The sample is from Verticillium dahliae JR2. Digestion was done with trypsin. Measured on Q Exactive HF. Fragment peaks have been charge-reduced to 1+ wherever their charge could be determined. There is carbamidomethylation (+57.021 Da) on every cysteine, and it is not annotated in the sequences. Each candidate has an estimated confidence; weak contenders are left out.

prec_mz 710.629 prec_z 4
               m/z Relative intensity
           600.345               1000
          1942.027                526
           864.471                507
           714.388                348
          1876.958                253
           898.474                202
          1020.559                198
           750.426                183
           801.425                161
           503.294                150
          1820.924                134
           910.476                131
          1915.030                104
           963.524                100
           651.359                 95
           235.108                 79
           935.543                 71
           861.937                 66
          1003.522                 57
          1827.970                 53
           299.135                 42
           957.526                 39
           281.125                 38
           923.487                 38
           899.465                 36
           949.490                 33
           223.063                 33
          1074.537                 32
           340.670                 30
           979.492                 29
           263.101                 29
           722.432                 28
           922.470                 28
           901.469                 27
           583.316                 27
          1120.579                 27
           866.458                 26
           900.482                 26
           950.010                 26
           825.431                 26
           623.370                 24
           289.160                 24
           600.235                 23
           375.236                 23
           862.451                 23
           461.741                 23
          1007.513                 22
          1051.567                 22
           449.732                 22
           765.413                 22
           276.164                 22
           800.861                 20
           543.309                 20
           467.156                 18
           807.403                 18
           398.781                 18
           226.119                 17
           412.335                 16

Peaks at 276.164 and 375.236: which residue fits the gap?
The spacing of 99.072 matches valine (V), whose residue mass is 99.068.

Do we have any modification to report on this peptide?
No reportable modification.

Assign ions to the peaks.
276.164: y2
375.236: y3
503.294: y5
600.345: y6
714.388: y7
801.425: y8
898.474: y9
861.937: y17++
910.476: y18++
1876.958: y19
651.359: b5
750.426: b6
864.471: b7
1020.559: b9
1827.970: b17
1942.027: b18
1120.579: b21++
583.316: y6-NH3
901.469: y18-H2O++
1003.522: b9-NH3
623.370: a5
722.432: a6
226.119: internal PGA
235.108: internal FS
281.125: internal NPS-H2O
299.135: internal NPS

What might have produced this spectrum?
- LRFSFVNVGPPTRAPSTNPSNPGAVTR: firm

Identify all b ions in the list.
b5, b6, b7, b9, b17, b18 and b21.

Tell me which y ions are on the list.
y2, y3, y5, y6, y7, y8, y9, y17, y18 and y19.

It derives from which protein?
Velvet domain-containing protein (BJF96_g4857, A0AA44WIH9), residues 371 to 397 (other genes whose proteins hold it: 1).

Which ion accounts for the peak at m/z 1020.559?
At m/z 1020.559: b9, corresponding to the first 9 residues (LRFSFVNVG), charge 1+.